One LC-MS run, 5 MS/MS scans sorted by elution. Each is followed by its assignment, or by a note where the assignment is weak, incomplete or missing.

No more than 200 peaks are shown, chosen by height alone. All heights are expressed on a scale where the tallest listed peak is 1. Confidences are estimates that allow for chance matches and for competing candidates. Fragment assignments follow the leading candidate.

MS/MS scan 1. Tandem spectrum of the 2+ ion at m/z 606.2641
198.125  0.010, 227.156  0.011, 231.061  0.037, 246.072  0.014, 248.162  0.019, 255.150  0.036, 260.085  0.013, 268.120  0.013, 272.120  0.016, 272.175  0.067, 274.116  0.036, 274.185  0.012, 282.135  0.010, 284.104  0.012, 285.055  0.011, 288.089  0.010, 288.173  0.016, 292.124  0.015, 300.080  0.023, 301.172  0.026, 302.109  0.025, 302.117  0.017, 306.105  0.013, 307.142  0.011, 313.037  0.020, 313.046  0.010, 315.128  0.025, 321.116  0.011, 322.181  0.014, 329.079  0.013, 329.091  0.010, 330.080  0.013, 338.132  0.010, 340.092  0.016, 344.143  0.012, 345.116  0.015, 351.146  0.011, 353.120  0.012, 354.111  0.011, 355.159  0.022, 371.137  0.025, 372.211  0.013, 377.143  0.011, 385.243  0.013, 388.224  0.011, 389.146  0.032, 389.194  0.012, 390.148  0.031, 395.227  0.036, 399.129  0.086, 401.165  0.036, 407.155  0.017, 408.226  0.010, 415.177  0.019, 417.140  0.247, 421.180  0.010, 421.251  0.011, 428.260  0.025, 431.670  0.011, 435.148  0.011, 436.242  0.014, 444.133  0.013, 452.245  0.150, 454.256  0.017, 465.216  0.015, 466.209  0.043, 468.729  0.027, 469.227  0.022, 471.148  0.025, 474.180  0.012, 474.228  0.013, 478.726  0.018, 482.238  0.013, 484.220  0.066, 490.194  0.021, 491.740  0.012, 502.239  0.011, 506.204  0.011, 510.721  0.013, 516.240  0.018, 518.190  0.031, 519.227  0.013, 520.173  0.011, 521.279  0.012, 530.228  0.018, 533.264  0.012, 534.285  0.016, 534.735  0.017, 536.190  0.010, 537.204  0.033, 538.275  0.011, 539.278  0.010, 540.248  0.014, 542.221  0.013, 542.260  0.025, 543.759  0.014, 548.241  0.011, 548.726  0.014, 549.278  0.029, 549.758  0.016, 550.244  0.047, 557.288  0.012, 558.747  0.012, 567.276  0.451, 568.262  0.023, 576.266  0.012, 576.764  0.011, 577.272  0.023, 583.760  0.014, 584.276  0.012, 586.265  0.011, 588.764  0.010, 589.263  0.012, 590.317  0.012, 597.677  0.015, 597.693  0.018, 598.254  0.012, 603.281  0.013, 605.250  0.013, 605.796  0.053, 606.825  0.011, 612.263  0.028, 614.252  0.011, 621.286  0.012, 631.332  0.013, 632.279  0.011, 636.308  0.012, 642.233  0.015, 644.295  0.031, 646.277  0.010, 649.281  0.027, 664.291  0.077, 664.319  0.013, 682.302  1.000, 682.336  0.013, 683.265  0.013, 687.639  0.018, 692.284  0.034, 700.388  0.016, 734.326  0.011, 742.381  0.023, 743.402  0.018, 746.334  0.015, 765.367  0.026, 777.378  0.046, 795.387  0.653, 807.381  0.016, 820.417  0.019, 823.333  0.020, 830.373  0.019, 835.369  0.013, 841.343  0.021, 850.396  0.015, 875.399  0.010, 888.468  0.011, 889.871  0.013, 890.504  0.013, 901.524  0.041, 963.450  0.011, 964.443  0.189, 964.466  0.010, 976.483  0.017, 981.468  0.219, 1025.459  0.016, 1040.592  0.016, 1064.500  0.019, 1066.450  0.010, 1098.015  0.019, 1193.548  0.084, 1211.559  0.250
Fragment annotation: nothing assigned
Top hit: unknown
Neutral mass: 1210.514 Da

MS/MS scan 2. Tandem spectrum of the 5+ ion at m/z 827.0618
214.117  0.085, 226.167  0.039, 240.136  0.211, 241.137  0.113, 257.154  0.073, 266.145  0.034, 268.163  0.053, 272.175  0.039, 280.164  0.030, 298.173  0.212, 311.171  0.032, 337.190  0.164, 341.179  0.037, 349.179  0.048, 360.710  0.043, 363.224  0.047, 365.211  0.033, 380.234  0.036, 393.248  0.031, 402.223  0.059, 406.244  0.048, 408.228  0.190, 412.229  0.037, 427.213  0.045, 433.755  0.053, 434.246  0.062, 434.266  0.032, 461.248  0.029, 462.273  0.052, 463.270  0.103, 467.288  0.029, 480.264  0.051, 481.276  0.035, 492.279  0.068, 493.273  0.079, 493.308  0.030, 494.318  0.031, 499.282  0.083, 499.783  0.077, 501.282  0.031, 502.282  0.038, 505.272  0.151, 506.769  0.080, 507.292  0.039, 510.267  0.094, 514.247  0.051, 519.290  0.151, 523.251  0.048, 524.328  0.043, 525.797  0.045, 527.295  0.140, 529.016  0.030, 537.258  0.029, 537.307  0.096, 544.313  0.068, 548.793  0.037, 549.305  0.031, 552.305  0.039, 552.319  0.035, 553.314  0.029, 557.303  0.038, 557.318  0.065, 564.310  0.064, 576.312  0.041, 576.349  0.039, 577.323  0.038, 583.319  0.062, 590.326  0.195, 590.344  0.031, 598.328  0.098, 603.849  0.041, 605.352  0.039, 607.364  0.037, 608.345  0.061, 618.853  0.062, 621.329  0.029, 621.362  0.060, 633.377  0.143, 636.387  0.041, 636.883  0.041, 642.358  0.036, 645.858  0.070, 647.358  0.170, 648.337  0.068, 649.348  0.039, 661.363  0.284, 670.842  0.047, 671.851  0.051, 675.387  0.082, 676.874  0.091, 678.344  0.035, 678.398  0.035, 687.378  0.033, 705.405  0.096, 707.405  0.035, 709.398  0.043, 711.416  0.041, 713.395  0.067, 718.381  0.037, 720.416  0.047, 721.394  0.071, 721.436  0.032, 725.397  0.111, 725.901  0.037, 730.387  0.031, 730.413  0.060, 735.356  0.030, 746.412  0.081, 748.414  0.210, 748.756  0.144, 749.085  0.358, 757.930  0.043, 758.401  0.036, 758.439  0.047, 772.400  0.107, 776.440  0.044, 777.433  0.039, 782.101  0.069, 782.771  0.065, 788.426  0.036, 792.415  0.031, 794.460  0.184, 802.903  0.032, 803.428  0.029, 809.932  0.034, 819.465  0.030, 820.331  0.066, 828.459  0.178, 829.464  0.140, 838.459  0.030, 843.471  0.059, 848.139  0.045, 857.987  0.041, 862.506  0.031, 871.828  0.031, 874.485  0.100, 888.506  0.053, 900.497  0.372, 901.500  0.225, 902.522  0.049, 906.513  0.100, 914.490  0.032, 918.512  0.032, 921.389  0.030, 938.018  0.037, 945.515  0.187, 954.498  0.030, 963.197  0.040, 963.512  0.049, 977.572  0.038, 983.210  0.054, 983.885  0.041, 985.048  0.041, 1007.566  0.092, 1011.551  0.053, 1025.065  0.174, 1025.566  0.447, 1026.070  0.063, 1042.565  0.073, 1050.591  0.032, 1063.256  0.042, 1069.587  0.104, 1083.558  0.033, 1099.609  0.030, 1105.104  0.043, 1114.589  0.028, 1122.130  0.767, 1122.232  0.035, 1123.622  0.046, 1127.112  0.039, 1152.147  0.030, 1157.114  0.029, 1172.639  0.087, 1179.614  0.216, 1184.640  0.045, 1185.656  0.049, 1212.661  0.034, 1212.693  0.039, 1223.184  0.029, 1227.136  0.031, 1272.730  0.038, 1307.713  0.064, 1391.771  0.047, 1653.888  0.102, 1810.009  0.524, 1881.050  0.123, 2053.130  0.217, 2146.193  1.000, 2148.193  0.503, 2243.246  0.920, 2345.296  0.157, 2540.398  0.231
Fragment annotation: nothing assigned
Top hit: no reliable match
Neutral mass: 4130.273 Da

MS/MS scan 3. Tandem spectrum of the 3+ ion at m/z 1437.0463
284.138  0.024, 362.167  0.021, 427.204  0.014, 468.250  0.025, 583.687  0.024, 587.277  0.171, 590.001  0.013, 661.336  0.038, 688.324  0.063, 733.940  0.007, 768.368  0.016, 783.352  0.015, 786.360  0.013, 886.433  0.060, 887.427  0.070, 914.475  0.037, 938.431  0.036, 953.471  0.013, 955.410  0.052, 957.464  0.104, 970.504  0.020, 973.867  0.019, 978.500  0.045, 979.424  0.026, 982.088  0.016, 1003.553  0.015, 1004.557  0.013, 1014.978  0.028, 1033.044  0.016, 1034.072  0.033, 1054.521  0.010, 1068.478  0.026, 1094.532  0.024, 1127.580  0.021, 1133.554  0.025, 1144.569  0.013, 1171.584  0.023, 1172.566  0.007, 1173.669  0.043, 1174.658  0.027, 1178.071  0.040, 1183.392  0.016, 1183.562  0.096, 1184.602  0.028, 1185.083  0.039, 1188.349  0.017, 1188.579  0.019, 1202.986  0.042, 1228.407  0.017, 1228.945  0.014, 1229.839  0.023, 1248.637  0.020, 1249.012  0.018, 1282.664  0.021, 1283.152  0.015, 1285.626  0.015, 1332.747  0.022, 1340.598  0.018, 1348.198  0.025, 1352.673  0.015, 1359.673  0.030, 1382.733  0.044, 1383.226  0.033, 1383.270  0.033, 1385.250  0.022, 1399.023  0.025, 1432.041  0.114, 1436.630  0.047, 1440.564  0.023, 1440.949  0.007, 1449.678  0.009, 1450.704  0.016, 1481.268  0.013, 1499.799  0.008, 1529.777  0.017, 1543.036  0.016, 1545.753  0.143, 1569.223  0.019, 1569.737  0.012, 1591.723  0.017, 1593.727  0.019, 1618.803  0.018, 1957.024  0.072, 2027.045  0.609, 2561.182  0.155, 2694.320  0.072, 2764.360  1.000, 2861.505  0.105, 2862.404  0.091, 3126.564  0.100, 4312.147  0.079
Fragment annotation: nothing assigned
Top hit: no reliable match
Neutral mass: 4308.117 Da

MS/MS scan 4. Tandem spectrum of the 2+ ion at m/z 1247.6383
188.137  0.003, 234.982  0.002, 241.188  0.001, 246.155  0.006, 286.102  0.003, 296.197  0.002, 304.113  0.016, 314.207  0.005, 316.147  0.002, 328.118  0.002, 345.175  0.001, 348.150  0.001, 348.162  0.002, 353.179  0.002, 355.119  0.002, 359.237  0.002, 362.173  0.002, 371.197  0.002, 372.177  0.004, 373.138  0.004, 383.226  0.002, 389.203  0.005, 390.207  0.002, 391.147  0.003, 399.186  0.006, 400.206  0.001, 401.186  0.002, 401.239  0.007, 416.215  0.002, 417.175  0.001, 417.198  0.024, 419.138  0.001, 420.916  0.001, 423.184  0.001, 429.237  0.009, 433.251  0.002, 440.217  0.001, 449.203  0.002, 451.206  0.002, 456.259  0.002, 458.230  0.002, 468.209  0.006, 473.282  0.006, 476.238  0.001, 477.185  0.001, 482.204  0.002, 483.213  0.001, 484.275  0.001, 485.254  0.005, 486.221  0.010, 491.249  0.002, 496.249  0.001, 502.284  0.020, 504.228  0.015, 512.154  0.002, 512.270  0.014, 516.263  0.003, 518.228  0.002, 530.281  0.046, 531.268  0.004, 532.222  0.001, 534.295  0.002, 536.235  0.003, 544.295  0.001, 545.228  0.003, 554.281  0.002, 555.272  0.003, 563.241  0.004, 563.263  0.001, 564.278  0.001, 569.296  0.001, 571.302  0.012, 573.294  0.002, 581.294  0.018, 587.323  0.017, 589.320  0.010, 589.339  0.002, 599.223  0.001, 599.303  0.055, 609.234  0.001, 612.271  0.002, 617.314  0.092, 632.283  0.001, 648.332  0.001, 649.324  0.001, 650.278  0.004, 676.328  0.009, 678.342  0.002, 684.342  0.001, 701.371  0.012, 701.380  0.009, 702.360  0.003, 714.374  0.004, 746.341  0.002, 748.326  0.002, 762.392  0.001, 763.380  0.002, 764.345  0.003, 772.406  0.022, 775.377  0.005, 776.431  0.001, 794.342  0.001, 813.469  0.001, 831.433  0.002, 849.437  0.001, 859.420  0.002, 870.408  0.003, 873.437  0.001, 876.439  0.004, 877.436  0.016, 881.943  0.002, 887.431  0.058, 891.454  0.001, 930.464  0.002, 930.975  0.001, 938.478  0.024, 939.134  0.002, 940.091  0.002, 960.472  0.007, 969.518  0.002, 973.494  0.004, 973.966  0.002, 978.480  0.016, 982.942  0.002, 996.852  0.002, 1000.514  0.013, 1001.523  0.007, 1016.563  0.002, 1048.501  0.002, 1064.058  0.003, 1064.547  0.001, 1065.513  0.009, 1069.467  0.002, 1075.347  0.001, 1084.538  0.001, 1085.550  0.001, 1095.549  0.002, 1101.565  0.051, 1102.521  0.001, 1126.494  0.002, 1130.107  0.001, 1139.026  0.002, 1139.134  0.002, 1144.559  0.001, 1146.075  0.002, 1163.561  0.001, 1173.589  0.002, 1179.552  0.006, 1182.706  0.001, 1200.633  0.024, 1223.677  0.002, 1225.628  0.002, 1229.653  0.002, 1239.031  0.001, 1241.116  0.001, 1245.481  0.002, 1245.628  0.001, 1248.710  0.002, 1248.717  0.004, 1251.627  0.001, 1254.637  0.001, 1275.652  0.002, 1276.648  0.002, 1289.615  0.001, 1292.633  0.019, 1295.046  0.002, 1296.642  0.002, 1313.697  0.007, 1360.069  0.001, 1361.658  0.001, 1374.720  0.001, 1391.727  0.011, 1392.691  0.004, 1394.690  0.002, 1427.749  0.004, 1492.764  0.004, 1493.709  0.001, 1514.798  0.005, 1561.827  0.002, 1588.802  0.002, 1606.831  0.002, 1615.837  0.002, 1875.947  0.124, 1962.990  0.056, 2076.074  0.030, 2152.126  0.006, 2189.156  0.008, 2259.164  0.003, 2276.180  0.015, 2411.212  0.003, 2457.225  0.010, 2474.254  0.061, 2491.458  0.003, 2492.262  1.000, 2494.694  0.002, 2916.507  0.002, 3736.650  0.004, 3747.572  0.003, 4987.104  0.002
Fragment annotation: nothing assigned
Top hit: none found
Neutral mass: 2493.262 Da
Some peaks fit a peptide that may have been co-isolated: TDSLLSPYTSNIVTLDANNNIAR (2+), giving y2 (246.16), b3 (304.11), y3 (359.24), b4 (417.20), y4 (473.28), b5 (530.28), y5 (587.32), b6 (617.31), y6 (701.37), y7 (772.41), b8 (877.44), y8 (887.43), b9 (978.48), y9 (1000.51), b10 (1065.51), y10 (1101.57), b11 (1179.55), y11 (1200.63), b12 (1292.63), y14 (1514.80), y15 (1615.84), y17 (1875.95), y18 (1962.99), y19 (2076.07), y20 (2189.16), y21 (2276.18)

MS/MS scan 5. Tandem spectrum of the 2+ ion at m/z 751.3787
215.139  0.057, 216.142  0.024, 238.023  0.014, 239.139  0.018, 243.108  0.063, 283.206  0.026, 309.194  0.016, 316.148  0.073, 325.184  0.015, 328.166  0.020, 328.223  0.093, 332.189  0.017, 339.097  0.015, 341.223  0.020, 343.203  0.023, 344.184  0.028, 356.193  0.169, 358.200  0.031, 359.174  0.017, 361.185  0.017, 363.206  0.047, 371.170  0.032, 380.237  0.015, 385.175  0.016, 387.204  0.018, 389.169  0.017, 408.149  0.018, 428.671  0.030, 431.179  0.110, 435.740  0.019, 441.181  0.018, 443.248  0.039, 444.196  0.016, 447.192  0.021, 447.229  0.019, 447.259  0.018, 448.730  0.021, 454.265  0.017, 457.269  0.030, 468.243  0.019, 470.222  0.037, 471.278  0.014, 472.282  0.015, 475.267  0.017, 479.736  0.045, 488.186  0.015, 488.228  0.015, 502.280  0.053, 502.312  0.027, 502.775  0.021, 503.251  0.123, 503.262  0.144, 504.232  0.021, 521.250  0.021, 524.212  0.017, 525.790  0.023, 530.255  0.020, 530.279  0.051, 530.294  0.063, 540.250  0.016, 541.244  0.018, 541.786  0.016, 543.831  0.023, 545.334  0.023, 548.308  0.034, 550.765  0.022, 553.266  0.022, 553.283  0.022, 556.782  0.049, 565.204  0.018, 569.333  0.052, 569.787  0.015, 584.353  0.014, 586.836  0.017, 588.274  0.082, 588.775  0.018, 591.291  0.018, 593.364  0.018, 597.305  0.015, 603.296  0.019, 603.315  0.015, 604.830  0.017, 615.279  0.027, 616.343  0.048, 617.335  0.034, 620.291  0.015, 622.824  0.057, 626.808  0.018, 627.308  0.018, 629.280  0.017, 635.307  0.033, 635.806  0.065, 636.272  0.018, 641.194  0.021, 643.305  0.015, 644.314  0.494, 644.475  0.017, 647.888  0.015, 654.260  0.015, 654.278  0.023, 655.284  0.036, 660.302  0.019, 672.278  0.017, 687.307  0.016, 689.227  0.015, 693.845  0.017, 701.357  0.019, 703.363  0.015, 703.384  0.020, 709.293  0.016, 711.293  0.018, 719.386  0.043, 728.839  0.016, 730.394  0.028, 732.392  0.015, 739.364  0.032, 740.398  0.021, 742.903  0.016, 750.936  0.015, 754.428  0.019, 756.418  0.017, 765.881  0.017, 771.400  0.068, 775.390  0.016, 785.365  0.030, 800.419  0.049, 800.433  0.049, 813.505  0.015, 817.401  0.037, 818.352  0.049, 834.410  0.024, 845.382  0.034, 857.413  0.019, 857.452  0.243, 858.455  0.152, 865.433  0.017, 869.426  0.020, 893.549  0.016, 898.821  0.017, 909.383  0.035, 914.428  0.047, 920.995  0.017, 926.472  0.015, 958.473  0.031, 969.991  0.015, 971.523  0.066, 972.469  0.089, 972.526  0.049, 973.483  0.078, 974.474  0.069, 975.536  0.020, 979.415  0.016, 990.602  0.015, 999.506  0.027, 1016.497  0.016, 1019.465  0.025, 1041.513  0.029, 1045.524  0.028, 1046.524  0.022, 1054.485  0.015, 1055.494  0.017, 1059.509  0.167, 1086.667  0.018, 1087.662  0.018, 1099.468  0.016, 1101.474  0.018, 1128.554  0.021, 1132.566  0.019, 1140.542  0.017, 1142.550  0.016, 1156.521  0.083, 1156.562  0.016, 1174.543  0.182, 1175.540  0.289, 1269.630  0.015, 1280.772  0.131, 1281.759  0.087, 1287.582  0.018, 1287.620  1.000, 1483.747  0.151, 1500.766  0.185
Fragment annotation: nothing assigned
Top hit: unidentified
Neutral mass: 1500.743 Da

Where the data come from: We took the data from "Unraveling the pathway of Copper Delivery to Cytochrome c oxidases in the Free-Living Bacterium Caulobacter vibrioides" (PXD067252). Sample source (organism): Caulobacter vibrioides NA1000. Recorded for this sample: strain: NA1000; material: whole cells. For digestion, trypsin was used. Instrument = timsTOF Pro.